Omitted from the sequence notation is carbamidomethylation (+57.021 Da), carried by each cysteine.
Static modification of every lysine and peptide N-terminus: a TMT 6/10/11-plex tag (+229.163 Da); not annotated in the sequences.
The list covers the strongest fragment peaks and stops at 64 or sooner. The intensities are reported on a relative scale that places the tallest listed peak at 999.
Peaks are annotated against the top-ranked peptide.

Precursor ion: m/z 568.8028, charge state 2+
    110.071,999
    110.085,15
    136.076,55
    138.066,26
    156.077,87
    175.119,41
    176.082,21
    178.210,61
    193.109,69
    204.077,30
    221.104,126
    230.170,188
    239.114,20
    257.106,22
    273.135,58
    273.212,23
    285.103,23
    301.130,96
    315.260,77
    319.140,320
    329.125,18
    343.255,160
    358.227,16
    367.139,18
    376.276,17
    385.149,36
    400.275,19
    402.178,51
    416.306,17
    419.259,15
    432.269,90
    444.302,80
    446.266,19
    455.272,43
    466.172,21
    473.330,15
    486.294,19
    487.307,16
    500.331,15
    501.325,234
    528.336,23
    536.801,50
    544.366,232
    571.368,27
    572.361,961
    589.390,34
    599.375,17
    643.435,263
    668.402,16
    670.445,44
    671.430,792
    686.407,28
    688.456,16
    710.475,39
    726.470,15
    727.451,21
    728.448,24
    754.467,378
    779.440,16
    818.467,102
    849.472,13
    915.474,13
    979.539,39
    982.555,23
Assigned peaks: 319.140 is y2, 466.172 is y3, 343.255 is b1, 444.302 is b2, 501.325 is b3, 572.361 is b4, 671.430 is b5, 818.467 is b6, 301.130 is y2-H2O, 402.178 is y3-CH4SO, 754.467 is b6-CH4SO, 315.260 is a1, 416.306 is a2, 473.330 is a3, 544.366 is a4, 643.435 is a5, 536.801 is parent-CH4SO²⁺, 257.106 is internal M[+15.9949]H-CO, 285.103 is internal M[+15.9949]H, 110.071 is Imm-H, 136.076 is Imm-Y, 230.170 is intact tag
Peptide call: LTGAVM[+15.9949]HY (0.98)
Modified residues: oxidation on M6
Calculated mass: 1135.5899 Da
Explained intensity: 79%
Stretches of unproven order: H7-Y8

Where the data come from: The specimen is from Mus musculus. Recorded for this sample: run type: fraction series; material: soleus muscle. The enzyme used for digestion was trypsin. Measured on LTQ Orbitrap Elite (HCD).